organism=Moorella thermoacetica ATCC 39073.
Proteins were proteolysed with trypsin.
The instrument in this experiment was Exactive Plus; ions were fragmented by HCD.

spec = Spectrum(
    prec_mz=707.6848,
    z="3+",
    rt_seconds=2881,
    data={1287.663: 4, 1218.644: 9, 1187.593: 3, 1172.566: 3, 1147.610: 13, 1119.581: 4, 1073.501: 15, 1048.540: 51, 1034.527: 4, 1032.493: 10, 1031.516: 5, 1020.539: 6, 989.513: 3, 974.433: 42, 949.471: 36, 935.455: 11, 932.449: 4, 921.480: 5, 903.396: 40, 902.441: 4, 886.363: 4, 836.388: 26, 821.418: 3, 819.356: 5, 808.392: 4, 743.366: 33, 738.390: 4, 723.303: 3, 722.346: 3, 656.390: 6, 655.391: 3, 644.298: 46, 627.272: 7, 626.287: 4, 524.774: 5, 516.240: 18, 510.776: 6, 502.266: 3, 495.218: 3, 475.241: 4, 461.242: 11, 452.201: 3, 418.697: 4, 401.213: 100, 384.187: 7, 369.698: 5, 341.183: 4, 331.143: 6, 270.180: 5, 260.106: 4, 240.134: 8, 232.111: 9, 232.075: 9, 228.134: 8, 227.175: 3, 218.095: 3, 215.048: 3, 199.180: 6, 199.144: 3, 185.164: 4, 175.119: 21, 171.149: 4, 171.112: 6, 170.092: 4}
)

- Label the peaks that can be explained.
  175.119	y1 +R
401.213	y3 +PE
516.240	y4 +D
644.298	y5 +Q
743.366	y6 +V
903.396	y7 +C(+57.02)
452.201	y7^2+
974.433	y8 +A
1073.501	y9 +V
1172.566	y10 +V
228.134	b2 +IN
836.388	b7
418.697	b7^2+
949.471	b8 +L
475.241	b8^2+
1048.540	b9 +V
524.774	b9^2+
1147.610	b10 +V
1218.644	b11 +A
384.187	y3-NH3
626.287	y5-H2O
627.272	y5-NH3
886.363	y7-NH3
819.356	b7-NH3
932.449	b8-NH3
1031.516	b9-NH3
808.392	a7
921.480	a8
1020.539	a9
171.112	int(VA)
171.149	int(VV-CO)
199.144	int(VV)
232.075	int(AC(+57.02))
232.111	int(C(+57.02)V-CO)
260.106	int(C(+57.02)V)
270.180	int(VVA)
331.143	int(VAC(+57.02))
495.218	int(LDHE)

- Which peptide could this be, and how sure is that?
  INNLDHELVVAC(+57.02)VQDPER [secure]

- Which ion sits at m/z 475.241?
  The peak at m/z 475.241 comes from b8^2+, that is, the first 8 residues (INNLDHEL), charge 2+.

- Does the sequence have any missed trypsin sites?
  It has none.

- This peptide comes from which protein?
  Xylose isomerase (Moth_2026, Q2RGW7), residues 335 to 352.

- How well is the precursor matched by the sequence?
  The theoretical m/z is 707.6846, which gives an error of +0.2 ppm.